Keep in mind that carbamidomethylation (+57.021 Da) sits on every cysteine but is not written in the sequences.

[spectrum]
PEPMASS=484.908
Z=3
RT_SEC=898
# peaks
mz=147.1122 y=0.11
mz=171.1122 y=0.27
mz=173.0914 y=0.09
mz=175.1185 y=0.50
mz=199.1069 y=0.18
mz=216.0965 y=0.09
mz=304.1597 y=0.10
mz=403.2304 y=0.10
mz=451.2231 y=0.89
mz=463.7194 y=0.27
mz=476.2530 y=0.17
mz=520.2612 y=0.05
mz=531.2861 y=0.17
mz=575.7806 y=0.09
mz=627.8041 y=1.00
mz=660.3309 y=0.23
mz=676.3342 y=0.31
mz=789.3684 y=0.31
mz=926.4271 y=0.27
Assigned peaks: 175.1185 (y1); 304.1597 (y2); 403.2304 (y3); 531.2861 (y4); 660.3309 (y5); 789.3684 (y6); 926.4271 (y7); 463.7194 (y7++); 520.2612 (y8++); 627.8041 (y10++); 676.3342 (y11++); 451.2231 (y11+++); 199.1069 (b2); 575.7806 (y9-NH3++); 171.1122 (a2); 216.0965 (internal-SQ)
Putative IDs:
1. TPSQLHEEQVER: 99%
Modified residues: none
Elemental formula: C60H97N19O23
Calculated mass: 1451.7005 Da
Intensity explained: 93%
Bonds covered: 10 of 11
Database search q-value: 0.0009
Measured neutral mass: 1451.702 Da

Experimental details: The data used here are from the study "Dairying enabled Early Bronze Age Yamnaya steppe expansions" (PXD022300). Recorded for this sample: organism: Homo sapiens; material: dental calculus (ancient). Enzymatic digestion was performed using trypsin. Acquired on Q Exactive HF.